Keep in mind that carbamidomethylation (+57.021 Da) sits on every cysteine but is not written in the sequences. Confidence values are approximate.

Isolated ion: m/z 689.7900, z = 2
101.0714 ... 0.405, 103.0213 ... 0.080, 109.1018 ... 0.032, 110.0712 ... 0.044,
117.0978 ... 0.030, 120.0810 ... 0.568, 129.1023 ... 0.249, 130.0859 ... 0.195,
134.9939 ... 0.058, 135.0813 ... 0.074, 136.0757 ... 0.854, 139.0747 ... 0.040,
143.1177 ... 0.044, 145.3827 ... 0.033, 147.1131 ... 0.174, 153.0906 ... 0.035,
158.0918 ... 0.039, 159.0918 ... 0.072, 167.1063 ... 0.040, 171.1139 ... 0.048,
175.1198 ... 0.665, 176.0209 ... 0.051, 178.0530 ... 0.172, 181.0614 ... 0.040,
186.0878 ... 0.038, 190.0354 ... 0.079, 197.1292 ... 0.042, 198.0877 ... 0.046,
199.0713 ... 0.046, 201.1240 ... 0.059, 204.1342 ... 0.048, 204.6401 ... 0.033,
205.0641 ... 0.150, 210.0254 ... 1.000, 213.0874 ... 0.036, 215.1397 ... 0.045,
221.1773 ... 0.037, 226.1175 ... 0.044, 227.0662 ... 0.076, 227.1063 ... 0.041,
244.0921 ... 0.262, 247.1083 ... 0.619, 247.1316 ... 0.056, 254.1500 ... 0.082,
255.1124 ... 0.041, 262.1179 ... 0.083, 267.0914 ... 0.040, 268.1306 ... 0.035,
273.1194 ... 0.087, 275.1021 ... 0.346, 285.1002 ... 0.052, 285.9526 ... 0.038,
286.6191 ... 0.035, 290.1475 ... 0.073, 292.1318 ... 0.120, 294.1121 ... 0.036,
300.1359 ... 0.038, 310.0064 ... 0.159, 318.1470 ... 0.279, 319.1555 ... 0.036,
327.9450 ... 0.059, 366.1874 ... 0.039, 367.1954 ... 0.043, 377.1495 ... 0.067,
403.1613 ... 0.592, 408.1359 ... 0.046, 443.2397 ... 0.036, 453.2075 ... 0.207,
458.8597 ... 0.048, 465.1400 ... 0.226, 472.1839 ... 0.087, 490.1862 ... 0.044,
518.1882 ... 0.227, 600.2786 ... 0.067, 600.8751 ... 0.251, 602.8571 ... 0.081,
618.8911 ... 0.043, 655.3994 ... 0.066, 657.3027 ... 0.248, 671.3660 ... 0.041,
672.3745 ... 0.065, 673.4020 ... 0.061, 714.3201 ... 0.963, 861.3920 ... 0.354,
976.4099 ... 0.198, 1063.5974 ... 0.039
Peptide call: (pyro)-QYQDFGGFYDR
Certainty: 99%
PTMs: cyclisation to pyroglutamate on the N-terminus; Molecular formula: C64H79N15O20; Precursor mass error: +2.1 ppm; Matched intensity: 55%; Bond coverage: 9 of 10; Protein's organism: Homo sapiens; Precursor neutral mass: 1377.565 Da; Order taken from the database: Q1-Y2
Fragment ions: 175.1198 y1+, 290.1475 y2+, 453.2075 y3+, 600.2786 y4+, 657.3027 y5+, 714.3201 y6+, 861.3920 y7+, 976.4099 y8+, 275.1021 b2+, 403.1613 b3+, 518.1882 b4+, 158.0918 y1-NH3+, 273.1194 y2-NH3+, 247.1083 a2+, 244.0921 internal-QD, 262.1179 internal-FGG, 292.1318 internal-YQ, 101.0714 immonium Q, 120.0810 immonium F, 136.0757 immonium Y

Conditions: Taxonomy: Homo sapiens. The sample: material: ejaculated spermatozoa. For digestion, trypsin was used. Fragmented using HCD.